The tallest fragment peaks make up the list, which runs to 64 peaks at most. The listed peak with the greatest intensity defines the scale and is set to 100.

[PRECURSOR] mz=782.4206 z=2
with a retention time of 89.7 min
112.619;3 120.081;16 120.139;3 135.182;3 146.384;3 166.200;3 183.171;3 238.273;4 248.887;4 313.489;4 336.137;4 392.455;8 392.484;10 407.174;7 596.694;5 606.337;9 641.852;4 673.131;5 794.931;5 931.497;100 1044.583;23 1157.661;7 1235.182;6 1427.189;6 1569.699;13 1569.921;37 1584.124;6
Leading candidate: GMFALLPLDNFGLR [90%]
Chemical formula: C73H114N18O18S
Error: -0.8 ppm
Explained intensity: 55%
Backbone bonds with an ion: 5 of 13
From protein: Major egg antigen (A0A5K4F2D7)
Taxon: Schistosoma mansoni
Measured neutral mass: 1562.827 Da
Residues the ladder does not order: G1-F3, P7-D9, N10-R14
Identified fragments: 606.337 [y5]; 931.497 [y8]; 1044.583 [y9]; 1157.661 [y10]; 336.137 [b3]; 407.174 [b4]; 120.081 [F immonium]

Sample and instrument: Organism(s): Schistosoma mansoni. Dissected worm fragments were sonicated, denatured with RapiGest, reduced, alkylated and trypsin-digested; 700 ng of peptides per run were separated over a 90 min gradient on a Q Exactive HF in positive mode with Top16 DDA. Experimental condition: material: esophageal fragment of adult worm; time: adult, 45 days after mouse infection. Digest: trypsin. Source instrument: Q Exactive HF.